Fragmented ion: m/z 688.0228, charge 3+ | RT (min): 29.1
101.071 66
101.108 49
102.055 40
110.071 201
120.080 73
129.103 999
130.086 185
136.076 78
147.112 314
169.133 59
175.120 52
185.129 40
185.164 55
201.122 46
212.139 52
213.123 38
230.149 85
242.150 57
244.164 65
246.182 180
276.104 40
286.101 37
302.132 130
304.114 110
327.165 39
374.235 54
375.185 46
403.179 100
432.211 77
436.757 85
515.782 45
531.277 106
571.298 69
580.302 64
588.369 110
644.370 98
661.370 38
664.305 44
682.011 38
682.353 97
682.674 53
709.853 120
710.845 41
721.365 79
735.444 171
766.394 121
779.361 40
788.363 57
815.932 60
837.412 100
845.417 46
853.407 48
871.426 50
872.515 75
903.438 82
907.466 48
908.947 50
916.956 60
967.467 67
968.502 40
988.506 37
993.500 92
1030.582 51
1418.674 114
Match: KTSDVIGSDEGTHFTLQVK (very strong, 99%)
PTMs: none | Calculated monoisotopic mass: 2061.0378 Da | Precursor error: +4.2 ppm | Neutral mass: 2061.047 Da | Stretches of unproven order: S3-D4, G7-D9, G11-T12
Peak identities:
147.112 y1
246.182 y2
374.235 y3
244.164 y4++
588.369 y5
735.444 y6
872.515 y7
436.757 y7++
1030.582 y9
515.782 y9++
580.302 y10++
1418.674 y13
709.853 y13++
766.394 y14++
815.932 y15++
916.956 y17++
967.467 y18++
230.149 b2
432.211 b4
531.277 b5
644.370 b6
903.438 b9
664.305 b13++
788.363 b15++
908.947 b17++
129.103 y1-H2O
130.086 y1-NH3
571.298 y10-H2O++
212.139 b2-H2O
213.123 b2-NH3
779.361 b15-H2O++
101.108 a1
682.011 prec-H2O+++
682.353 prec-NH3+++
242.150 int(LQ)
286.101 int(TSD-H2O)
302.132 int(SDV)
304.114 int(TSD)
403.179 int(TSDV)
101.071 immonium Q
102.055 immonium E
110.071 immonium H
120.080 immonium F

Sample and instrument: The biological material was derived from Arabidopsis thaliana. Conditions of this sample: strain: Col-0; material: seedling nuclei; time: 15-day-old seedlings; medium: MS medium with 1% sucrose; extract: nuclear protein extract. Proteolytic enzyme: trypsin. The mass spectrometer was Q Exactive Plus.